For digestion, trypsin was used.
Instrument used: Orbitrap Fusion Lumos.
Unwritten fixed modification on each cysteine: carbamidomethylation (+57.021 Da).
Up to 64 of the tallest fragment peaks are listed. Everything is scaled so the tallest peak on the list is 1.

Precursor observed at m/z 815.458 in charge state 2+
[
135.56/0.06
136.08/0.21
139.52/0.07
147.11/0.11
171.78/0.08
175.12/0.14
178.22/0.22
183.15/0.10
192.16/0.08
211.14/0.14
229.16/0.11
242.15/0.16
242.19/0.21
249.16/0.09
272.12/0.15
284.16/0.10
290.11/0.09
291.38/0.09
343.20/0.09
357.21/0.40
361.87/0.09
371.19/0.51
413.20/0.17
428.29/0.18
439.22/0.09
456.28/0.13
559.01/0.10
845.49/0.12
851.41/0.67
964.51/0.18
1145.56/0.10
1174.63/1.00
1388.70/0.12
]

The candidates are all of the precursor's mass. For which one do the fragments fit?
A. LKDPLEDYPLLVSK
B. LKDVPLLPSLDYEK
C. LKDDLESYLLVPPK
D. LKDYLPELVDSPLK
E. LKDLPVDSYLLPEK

Select B (LKDVPLLPSLDYEK). Matches among the b and y ions: 4 for A, 8 for B, 4 for C, 4 for D and 5 for E.

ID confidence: confident, 99%
Annotation:
mz,ion
147.11,y1 +K
439.22,y3 +YE
851.41,y7
964.51,y8 +L
1174.63,y10 +PL
242.19,b2 +LK
357.21,b3 +D
456.28,b4 +V
428.29,a4
183.15,internal PL-CO
211.14,internal PL
343.20,internal KDV
413.20,internal PSLD
136.08,imm. Y